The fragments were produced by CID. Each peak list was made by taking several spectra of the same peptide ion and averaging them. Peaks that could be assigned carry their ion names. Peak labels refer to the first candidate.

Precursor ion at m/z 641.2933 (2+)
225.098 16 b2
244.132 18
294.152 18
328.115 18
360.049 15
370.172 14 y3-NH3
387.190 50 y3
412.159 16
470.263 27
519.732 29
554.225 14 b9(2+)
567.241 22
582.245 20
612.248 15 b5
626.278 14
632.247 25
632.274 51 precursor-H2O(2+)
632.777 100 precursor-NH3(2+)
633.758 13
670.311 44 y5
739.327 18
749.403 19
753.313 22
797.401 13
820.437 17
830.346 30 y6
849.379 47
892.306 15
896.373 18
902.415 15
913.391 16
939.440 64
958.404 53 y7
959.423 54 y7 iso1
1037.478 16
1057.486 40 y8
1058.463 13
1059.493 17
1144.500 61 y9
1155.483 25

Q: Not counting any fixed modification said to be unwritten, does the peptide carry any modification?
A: Yes. The peptide carries the following: carbamidomethylation on C5.

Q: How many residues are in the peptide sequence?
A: It contains 10 residues.

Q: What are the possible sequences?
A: HSVQC[Carbamidomethyl]PWPDR
How sure: 99%
Also possible: none found

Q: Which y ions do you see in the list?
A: y3, y5, y6, y7, y8 and y9.

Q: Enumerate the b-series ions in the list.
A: b2, b5 and b9.